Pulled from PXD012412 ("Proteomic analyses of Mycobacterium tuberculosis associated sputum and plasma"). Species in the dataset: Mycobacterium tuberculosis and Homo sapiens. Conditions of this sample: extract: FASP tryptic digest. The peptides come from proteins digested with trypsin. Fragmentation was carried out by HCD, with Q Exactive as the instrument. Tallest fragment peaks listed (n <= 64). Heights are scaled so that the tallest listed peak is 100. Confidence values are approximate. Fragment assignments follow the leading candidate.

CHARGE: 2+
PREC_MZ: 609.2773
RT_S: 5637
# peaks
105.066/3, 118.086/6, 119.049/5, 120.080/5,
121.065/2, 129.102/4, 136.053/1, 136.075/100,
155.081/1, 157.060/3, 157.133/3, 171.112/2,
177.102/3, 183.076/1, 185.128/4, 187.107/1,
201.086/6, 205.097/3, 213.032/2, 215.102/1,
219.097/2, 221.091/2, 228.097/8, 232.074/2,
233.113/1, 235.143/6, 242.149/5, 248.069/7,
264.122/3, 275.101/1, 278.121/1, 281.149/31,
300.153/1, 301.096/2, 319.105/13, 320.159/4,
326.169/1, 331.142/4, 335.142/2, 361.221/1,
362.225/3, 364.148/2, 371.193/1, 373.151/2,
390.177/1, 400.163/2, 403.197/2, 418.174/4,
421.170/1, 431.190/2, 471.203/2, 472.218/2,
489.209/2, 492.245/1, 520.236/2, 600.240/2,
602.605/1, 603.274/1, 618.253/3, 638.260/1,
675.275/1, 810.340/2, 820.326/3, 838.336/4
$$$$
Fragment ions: 118.086 (y1 +V), 281.149 (y2 +Y), 248.069 (b2 +SC(cam)), 319.105 (b3 +A), 418.174 (b4 +V), 489.209 (b5 +A), 618.253 (b6 +E), 838.336 (b8 +YG), 301.096 (b3-H2O), 400.163 (b4-H2O), 471.203 (b5-H2O), 600.240 (b6-H2O), 820.326 (b8-H2O), 390.177 (a4), 810.340 (a8), 171.112 (int. AV), 183.076 (int. AE-H2O), 201.086 (int. AE), 221.091 (int. YG), 232.074 (int. C(cam)A), 242.149 (int. AVA), 300.153 (int. VAE), 320.159 (int. YGV), 331.142 (int. C(cam)AV), 364.148 (int. AEY), 371.193 (int. AVAE), 421.170 (int. AEYG), 136.075 (immonium Y)
Shortlist:
- SC(cam)AVAEYGVYV 99%
Modified residues: carbamidomethylation on C2
Precursor error: -2.8 ppm
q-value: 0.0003